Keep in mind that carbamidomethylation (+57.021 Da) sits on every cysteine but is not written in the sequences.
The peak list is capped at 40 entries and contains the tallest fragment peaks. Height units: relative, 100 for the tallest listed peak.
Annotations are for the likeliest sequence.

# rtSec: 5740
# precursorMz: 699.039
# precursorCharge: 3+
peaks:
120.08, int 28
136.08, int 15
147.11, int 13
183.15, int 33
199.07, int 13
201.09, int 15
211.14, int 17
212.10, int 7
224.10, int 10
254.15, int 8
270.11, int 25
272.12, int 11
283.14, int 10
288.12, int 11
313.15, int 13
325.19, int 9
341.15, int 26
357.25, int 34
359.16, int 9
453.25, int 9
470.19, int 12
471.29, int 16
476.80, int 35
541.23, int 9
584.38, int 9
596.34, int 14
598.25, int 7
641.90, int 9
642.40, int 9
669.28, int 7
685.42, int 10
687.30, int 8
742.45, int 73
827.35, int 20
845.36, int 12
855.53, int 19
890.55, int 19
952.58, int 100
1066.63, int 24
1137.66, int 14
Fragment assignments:
147.11	y1 +K
357.25	y3 +PL
471.29	y4 +N
584.38	y5 +L
685.42	y6 +T
742.45	y7 +G
855.53	y8 +L
952.58	y9 +P
476.80	y9^2+
1066.63	y10 +N
1137.66	y11 +A
288.12	b3 +ESA
359.16	b4 +A
687.30	b8
845.36	b10 +GT
199.07	b2-18
270.11	b3-18
341.15	b4-18
470.19	b5-18
541.23	b6-18
598.25	b7-18
669.28	b8-18
827.35	b10-18
183.15	internal PL-28
201.09	internal AE
211.14	internal PL
212.10	internal NP
272.12	internal AAE
325.19	internal NPL
596.34	internal PLGTLN
Potential peptides:
1. ESAAEAGAGTLANPLGTLNPLK, 99%
Share of listed intensity explained: 82%; From protein: Secretoglobin family 3A member 1 (SCGB3A1, Q96QR1); Location: 37-58; Taxon: Homo sapiens; Precursor neutral mass: 2094.095 Da

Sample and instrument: Derived from Homo sapiens. Sample details: material: saliva; clinical group: healthy; fraction: 1. Peptides were fragmented with HCD.